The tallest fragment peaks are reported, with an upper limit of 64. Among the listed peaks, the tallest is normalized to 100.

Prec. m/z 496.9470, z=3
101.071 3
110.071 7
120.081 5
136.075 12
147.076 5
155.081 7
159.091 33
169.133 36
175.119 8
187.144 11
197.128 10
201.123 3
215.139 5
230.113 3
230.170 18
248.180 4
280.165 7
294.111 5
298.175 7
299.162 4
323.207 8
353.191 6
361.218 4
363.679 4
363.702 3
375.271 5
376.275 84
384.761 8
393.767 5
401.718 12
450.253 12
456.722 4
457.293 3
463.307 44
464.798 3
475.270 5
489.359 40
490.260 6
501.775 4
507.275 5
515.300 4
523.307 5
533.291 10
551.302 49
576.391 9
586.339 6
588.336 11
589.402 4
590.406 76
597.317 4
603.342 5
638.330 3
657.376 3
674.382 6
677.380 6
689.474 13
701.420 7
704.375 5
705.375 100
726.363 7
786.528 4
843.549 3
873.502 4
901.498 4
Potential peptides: {"(+229.16)-GVEAASAALESVR": "90%"}
Elemental formula: C60[13C]4H110N17[15N]O22 | Intensity explained: 7% | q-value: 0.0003 | Species: Oceanidesulfovibrio marinus | Precursor neutral mass: 1487.819 Da
Labelled peaks: 175.119 [y1] | 361.218 [y3] | 490.260 [y4] | 603.342 [y5] | 674.382 [y6] | 515.300 [b3] | 586.339 [b4] | 657.376 [b5] | 230.170 [cleaved tag]
Probable co-eluting peptide: (+229.16)-GYTPGPVTIK(+229.16), 3+, precursor 497.64. Ions: 376.275 [y1] | 450.253 [b2] | 489.359 [y2] | 551.302 [b3] | 590.406 [y3] | 689.474 [y4] | 705.375 [b5] | 786.528 [y5] | 843.549 [y6] | 901.498 [b7]

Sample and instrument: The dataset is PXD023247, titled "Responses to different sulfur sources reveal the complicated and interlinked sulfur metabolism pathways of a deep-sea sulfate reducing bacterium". The sample material stems from Oceanidesulfovibrio marinus. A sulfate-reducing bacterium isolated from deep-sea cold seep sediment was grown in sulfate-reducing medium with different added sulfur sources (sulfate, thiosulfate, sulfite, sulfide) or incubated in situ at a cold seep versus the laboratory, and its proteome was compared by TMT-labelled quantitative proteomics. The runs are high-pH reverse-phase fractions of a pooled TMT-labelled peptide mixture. Sample details: run type: fraction series; strain: CS1; material: cells. The protein sample was treated with trypsin for digestion. Note that the data were acquired on Q Exactive Plus with HCD fragmentation.